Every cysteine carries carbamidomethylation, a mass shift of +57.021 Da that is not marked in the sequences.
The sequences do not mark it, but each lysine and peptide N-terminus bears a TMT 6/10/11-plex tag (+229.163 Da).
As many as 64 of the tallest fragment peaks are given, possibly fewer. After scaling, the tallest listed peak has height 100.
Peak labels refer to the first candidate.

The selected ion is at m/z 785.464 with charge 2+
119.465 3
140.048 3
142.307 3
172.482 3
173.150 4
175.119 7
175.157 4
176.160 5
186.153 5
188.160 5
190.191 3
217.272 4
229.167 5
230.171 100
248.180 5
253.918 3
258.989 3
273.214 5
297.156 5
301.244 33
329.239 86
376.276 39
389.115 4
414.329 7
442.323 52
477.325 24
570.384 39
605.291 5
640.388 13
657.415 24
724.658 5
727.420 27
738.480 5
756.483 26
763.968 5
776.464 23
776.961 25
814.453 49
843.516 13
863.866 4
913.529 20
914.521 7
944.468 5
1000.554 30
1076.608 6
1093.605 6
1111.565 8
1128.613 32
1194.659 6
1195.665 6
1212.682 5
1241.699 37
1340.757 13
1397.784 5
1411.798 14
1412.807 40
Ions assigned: y1 +K 376.276 | y2 +T 477.325 | y3 +Y 640.388 | y4 +S 727.420 | y5 +S 814.453 | y6 +V 913.529 | y7 +S 1000.554 | y8 +Q 1128.613 | y9 +I 1241.699 | b1 +V 329.239 | b2 +I 442.323 | b3 +Q 570.384 | b4 +S 657.415 | b5 +V 756.483 | b6 +S 843.516 | b8 +SY 1093.605 | b9 +T 1194.659 | b5-H2O 738.480 | a1 301.244 | a2 414.329 | prec-H2O++ 776.464 | prec-NH3++ 776.961 | tag ion 230.171 | b9 isotope 1195.665
Putative IDs:
- VIQSVSSYTK (0.99)
Modifications: only the fixed ones
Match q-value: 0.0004
Source protein: Auxilin (Dnajc6, Q80TZ3)
Residues the ladder does not order: none

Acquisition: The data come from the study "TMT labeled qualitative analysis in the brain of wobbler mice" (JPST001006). Sample source (organism): Mus musculus. Sample details: material: brain; tmt mix: wobbler and wild type; fraction: 5. For digestion, trypsin was used. Instrument: Q Exactive.